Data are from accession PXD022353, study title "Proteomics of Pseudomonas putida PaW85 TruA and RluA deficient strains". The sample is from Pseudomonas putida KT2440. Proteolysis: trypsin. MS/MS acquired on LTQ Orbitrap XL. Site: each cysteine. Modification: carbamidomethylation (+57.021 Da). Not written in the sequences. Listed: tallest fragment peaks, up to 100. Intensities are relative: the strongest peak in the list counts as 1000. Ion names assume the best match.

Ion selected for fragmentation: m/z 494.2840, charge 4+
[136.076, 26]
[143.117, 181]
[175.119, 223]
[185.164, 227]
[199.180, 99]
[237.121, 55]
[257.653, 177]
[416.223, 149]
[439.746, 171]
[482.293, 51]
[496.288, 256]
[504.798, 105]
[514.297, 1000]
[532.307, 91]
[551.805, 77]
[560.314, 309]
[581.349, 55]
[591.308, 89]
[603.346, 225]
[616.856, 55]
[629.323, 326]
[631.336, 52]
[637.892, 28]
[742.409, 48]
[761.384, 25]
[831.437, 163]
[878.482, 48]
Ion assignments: {"y4": 514.297, "y5": 629.323, "b11^2": 560.314, "b10^2": 496.288, "y1": 175.119, "a2": 143.117, "y4^2": 257.653, "b9^2": 439.746, "b11-NH3^2": 551.805, "b12^2": 616.856, "y6": 742.409, "b9": 878.482}
Best hit: LGSHKGNLALQIIDPIER - 90%
Mods: none
Chemical formula: C87H148N26O26
Monoisotopic mass: 1973.1058 Da
Precursor mass error: +0.5 ppm
Share of listed intensity explained: 67%
Bonds covered: 7 of 17
From protein: Flagellar motor switch protein FliM (fliM, Q88EU5)
Protein positions: 304-321
Taxon: Pseudomonas putida
Measured neutral mass: 1973.107 Da